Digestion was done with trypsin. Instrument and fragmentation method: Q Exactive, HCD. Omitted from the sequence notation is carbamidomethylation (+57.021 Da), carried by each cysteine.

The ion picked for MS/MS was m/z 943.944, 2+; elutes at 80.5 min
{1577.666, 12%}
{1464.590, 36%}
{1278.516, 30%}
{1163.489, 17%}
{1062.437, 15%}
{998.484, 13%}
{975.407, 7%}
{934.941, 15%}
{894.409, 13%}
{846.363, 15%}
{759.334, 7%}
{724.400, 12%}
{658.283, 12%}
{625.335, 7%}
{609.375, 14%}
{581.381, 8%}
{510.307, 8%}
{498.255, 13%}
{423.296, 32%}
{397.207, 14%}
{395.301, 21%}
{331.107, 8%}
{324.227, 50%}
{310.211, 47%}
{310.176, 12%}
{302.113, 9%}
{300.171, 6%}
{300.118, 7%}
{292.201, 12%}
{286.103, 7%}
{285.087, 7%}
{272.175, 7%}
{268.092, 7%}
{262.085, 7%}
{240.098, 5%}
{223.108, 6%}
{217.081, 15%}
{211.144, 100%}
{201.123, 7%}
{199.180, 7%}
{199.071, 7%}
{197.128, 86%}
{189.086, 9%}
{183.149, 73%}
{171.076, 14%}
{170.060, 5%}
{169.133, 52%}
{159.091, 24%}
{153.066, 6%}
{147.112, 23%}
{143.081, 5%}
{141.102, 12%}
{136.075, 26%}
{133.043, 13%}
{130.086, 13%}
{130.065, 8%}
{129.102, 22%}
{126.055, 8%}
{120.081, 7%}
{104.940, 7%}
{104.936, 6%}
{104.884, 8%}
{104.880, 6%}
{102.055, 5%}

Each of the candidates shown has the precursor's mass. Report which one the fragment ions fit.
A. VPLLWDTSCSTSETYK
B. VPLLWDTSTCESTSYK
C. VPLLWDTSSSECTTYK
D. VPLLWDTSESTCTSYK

D
Matched b and y ion counts: 14 for A, 16 for B, 14 for C and 19 for D.

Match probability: 99%
Ions assigned: 211.144 [int PL], 197.128 [b2], 183.149 [int PL-28], 169.133 [a2], 324.227 [int PLL], 310.211 [b3], 1464.590 [y12], 423.296 [b4], 1278.516 [y11], 136.075 [imm. Y], 159.091 [imm. W], 147.112 [y1], 129.102 [y1-18], 395.301 [a4], 1163.489 [y10], 1062.437 [y9], 217.081 [int DT], 846.363 [y7], 934.941 [precursor-18^2], 609.375 [b5], 171.076 [int TS-18], 397.207 [y3], 133.043 [imm. C(cam)], 130.086 [y1-17], 498.255 [y4], 894.409 [y15^2], 292.201 [b3-18], 310.176 [y2], 724.400 [b6], 658.283 [y5], 1577.666 [y13], 189.086 [int TS], 302.113 [int WD], 510.307 [int PLLW], 581.381 [a5], 272.175 [int LW-28], 199.071 [int DT-18], 759.334 [y6], 975.407 [y8], 262.085 [int TC], 625.335 [int PLLWD], 300.171 [int LW], 102.055 [imm. E]